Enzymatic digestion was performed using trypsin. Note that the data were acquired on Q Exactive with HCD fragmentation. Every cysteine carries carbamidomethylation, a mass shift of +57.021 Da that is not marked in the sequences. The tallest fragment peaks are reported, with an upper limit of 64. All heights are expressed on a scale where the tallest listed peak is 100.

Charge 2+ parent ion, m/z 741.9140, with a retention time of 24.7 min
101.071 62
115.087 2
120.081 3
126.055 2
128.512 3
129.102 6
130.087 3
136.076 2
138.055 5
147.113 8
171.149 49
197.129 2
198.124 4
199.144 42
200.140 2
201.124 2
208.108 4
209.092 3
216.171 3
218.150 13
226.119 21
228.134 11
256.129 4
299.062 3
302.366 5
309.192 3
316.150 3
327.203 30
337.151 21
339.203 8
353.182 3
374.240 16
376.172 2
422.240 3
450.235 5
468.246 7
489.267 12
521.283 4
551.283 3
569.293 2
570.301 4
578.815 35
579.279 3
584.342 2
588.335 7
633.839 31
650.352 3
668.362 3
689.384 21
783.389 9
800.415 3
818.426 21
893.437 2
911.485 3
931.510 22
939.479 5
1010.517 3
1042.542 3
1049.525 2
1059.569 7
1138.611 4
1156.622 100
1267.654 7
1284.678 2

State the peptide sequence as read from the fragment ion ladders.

The neutral mass is 1481.813 Da for the 2+ precursor at m/z 741.9140.

y ladder from the C-terminus, baseline water + proton = 19.018:
y1 147.113: +128.095 = K
y2 218.150: +71.037 = A
y? 374.240: +156.090 = a gap that fits R, or G + V (order open)
y? 489.267: +115.027 = D
y? 588.335: +99.068 = V
y? 689.384: +101.049 = T
y? 818.426: +129.042 = maybe E
y? 931.510: +113.084 = L/I
y? 1059.569: +128.059 = Q
y? 1156.622: +97.053 = P
y? 1284.678: +128.056 = Q
End of the y ladder to MH+: 198.14 = maybe V + V

b ions in order from the N-terminus, measured from a proton (1.007):
b2 199.144: +198.137 = maybe V + V
b3 327.203: +128.059 = Q

These steps get as far as <gap 198.137>QPQL<gap 129.042>TVD<gap 156.090>AK, leaving the gaps open. Leu and Ile weigh the same, so both are written L.

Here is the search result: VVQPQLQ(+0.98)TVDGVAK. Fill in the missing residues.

- VV: calculated 198.137, observed 198.137
- Q(+0.98): calculated 129.043, observed 129.042
- GV: calculated 156.090, observed 156.090
Peptide mass: 1481.809 Da (calculated).

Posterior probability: 0.99
Fragment annotation: 101.07 is imm. Q | 129.10 is y1-H2O | 130.09 is y1-NH3 | 147.11 is y1 | 171.15 is a2 | 198.12 is int QP-CO | 199.14 is b2 | 200.14 is y2-H2O | 201.12 is y2-NH3 | 218.15 is y2 | 226.12 is int QP | 228.13 is int VQ | 309.19 is b3-H2O | 316.15 is int TVD | 327.20 is b3 | 339.20 is int PQL | 374.24 is y4 | 468.25 is int PQLQ(+0.98) | 489.27 is y5 | 521.28 is y10-H2O^2 | 569.29 is int PQLQ(+0.98)T | 570.30 is y11-NH3^2 | 578.82 is y11^2 | 588.34 is y6 | 633.84 is y12-H2O^2 | 668.36 is int PQLQ(+0.98)TV | 689.38 is y7 | 800.42 is y8-H2O | 818.43 is y8 | 931.51 is y9 | 1042.54 is y10-NH3 | 1059.57 is y10 | 1138.61 is y11-H2O | 1156.62 is y11 | 1267.65 is y12-NH3 | 1284.68 is y12